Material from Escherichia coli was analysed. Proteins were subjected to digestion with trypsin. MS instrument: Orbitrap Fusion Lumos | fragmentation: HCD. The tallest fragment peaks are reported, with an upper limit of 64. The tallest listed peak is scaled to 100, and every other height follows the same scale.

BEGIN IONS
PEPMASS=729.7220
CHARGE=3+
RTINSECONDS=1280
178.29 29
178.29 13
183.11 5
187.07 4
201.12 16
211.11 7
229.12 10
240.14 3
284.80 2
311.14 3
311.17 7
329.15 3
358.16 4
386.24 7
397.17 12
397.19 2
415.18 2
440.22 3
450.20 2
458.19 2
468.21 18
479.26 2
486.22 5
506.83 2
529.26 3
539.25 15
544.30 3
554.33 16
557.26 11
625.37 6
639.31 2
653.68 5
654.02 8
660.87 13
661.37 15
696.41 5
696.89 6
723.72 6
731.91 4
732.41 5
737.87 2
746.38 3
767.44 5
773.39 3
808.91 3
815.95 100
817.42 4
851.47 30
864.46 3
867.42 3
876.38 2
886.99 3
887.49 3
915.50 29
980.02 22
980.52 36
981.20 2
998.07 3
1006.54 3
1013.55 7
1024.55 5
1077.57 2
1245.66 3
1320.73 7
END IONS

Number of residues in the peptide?
It has 24 residues.

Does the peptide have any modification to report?
No, none to report.

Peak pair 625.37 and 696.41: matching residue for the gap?
That is a gap of 71.04, so it matches alanine (A) (residue mass 71.04).

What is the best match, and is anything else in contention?
EVEGAAPAAAPAKQEAAAPAPAAK
Assignment confidence: high, 99%

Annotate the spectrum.
internal EG 187.07, a2 201.12, b2-H2O 211.11, b2 229.12, internal AAP 240.14, internal QEA-H2O 311.14, internal AAPA 311.17, internal QEA 329.15, b3 358.16, y4 386.24, b4-H2O 397.17, b4 415.18, b5-H2O 468.21, internal PAAAPA 479.26, b5 486.22, a6 529.26, b6-H2O 539.25, y6 554.33, b6 557.26, y7 625.37, y22(3+) 653.68, y22(3+)+i 654.02, y14(2+) 660.87, y14(2+)+i 661.37, y8 696.41, precursor-H2O(3+) 723.72, y16(2+) 731.91, y16(2+)+i 732.41, b16(2+) 746.38, y9 767.44, b18-NH3(2+) 808.91, y18(2+) 815.95, b18(2+) 817.42, y19(2+) 851.47, b10 867.42, y20(2+) 886.99, y20(2+)+i 887.49, y21(2+) 915.50, y22(2+) 980.02, y22(2+)+i 980.52, y11-H2O 1006.54, y11 1024.55, y14 1320.73